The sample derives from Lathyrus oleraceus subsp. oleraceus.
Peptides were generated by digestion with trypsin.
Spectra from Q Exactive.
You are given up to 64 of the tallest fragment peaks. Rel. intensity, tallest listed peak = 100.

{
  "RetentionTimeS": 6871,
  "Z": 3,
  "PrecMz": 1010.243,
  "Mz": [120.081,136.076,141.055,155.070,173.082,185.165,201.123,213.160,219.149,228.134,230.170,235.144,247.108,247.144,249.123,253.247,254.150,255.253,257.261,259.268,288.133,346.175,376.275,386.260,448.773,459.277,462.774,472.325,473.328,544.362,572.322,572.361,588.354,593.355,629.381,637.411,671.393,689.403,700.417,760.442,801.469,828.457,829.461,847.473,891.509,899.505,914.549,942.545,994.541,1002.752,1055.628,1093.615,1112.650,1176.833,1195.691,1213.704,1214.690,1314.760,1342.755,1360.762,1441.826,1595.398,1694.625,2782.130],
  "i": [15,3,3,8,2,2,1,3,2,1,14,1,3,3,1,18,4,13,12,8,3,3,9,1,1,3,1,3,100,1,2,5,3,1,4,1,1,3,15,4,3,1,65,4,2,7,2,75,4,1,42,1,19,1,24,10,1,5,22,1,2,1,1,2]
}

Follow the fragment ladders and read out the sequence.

From precursor m/z 1010.243 and charge 3+, the neutral mass comes to 3027.707 Da.

y series, C-terminal residue first, counted from water plus a proton (19.018):
y1 376.275: +357.257 = K(+229.16)
y2 473.328: +97.053 = P
y3 588.354: +115.026 = D
y4 689.403: +101.049 = T
y5 760.442: +71.039 = A
y6 847.473: +87.031 = S
y7 994.541: +147.068 = F
y8 1093.615: +99.074 = V
What remains between the final y ion and the whole peptide (MH+)? 1935.10 = an open gap

b ions, from the N-terminus, starting at a proton (1.007):
b? 459.277: +458.270 = a gap that may be Q + T, after taking off the terminal +229.16 (this step gives no order)
b? 572.361: +113.084 = L/I
b? 629.381: +57.020 = G
b? 700.417: +71.036 = A
b? 829.461: +129.044 = E
b? 942.545: +113.084 = L/I
b? 1055.628: +113.083 = L/I
b? 1112.650: +57.022 = G
b? 1213.704: +101.054 = T
b? 1360.762: +147.058 = F

Joining the ladders at b 1360.762 and y 1093.615: 575.34 = an open gap

The steps fix (458.270 Da)LGAELLGTF(575.34 Da)VFSATDPK[+229.1629], where a mass stands for residues that they leave open. Mass does not tell L from I, so L stands for either.

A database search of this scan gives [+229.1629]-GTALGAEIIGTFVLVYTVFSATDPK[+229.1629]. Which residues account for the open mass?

[+229.1629]-GTA weighs 458.269, for the gap of 458.270.
VLVYT weighs 575.332, for the gap of 575.34.
Whole peptide: calculated 3027.694 Da, measured 3027.707.

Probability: 99%
Fragment assignments:
ion	m/z
y1+	376.275
y2+	473.328
y3+	588.354
y4+	689.403
y5+	760.442
y6+	847.473
y7+	994.541
y8+	1093.615
b3+	459.277
b4+	572.361
b5+	629.381
b6+	700.417
b7+	829.461
b8+	942.545
b9+	1055.628
b10+	1112.650
b11+	1213.704
b12+	1360.762
y4-H2O+	671.393
y14-H2O++	899.505
b11-H2O+	1195.691
b12-H2O+	1342.755
b13-H2O+	1441.826
a4+	544.362
a7+	801.469
a8+	914.549
internal VL-CO	185.165
internal TV	201.123
internal VL	213.160
internal FV-CO	219.149
internal FV	247.144
internal TF	249.123
imm F	120.081
imm Y	136.076
tag ion	230.170